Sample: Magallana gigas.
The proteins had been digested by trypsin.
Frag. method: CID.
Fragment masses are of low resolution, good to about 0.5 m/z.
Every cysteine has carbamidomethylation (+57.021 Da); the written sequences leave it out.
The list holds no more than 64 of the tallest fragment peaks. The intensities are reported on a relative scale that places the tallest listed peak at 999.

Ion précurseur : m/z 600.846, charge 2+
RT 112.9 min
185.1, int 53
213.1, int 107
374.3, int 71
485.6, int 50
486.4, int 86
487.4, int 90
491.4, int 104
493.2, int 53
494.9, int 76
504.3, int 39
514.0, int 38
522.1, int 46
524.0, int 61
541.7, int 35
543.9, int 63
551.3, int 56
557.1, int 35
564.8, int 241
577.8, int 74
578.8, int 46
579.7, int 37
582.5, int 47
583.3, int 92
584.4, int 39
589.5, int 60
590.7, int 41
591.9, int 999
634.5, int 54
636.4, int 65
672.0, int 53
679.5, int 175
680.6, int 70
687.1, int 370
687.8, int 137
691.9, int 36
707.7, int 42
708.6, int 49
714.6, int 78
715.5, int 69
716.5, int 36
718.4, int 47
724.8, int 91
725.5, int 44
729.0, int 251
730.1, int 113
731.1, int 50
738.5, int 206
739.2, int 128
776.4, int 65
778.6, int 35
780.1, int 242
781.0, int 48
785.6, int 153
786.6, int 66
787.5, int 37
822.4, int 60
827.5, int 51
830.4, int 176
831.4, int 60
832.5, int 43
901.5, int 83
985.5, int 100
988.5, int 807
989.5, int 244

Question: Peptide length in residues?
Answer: 11 residues in total.

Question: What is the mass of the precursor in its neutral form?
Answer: Multiplying (m/z − 1.00728) by 2 gives a neutral mass of 1199.677 Da.

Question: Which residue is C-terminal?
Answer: It is lysine (K).

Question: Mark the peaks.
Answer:
a2 185.1
b2 213.1
y3 374.3
y4 487.4
y10^2 551.3
b6-H2O 583.3
b6-H2O 13C 584.4
p-H2O^2 591.9
b8 827.5
y7 830.4
y7 13C 831.4
y8 901.5
y9 988.5
y9 13C 989.5

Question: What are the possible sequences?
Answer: VLSADDILNLK
Probability: 0.99

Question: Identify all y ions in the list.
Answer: y3, y4, y7, y8, y9 and y10.

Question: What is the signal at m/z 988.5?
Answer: The identity of the m/z 988.5 peak is y9: the last 9 residues (SADDILNLK), charge 1+.

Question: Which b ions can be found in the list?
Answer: b2 and b8.